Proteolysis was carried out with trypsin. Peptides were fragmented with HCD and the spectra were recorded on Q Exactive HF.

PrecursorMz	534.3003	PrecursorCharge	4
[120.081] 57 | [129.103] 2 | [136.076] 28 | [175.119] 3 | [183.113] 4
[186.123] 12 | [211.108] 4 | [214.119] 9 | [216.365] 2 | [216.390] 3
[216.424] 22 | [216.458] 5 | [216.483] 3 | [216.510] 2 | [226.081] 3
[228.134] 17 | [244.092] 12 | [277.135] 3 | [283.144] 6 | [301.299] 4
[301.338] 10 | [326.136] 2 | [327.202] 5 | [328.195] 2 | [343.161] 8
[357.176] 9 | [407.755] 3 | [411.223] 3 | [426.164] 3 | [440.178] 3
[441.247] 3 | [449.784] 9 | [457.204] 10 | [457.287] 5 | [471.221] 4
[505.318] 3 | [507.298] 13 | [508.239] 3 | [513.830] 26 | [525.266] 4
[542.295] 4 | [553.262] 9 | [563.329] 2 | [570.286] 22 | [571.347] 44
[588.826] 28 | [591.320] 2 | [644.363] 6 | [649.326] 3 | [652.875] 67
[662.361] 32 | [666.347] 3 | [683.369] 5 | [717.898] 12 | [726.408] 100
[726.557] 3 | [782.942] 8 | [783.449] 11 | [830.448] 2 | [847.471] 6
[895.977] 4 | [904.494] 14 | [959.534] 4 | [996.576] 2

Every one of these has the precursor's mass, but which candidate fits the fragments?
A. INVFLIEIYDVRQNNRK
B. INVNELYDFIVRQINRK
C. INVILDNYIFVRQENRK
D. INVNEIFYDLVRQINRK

INVNEIFYDLVRQINRK, candidate D. b and y ions that find a matching peak: 3 for A, 12 for B, 4 for C and 14 for D.

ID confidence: 99%
Ion assignments:
- 120.081: imm. F
- 129.103: y1-H2O
- 136.076: imm. Y
- 186.123: NV-CO internal
- 211.108: b2-NH3
- 214.119: NV internal
- 226.081: NE-H2O internal
- 228.134: b2
- 244.092: NE internal
- 327.202: b3
- 343.161: VNE internal
- 357.176: NEI internal
- 407.755: y6²⁺
- 426.164: FYD internal
- 441.247: b4
- 457.204: NVNE internal
- 457.287: y7²⁺
- 505.318: y8-NH3²⁺
- 513.830: y8²⁺
- 542.295: a5
- 553.262: b5-NH3
- 570.286: b5
- 571.347: y9²⁺
- 644.363: y10-NH3²⁺
- 652.875: y10²⁺
- 666.347: b6-NH3
- 683.369: b6
- 717.898: y11-NH3²⁺
- 726.408: y11²⁺
- 782.942: y12²⁺
- 783.449: y12²⁺ isotope
- 847.471: y13²⁺
- 895.977: y14-NH3²⁺
- 904.494: y14²⁺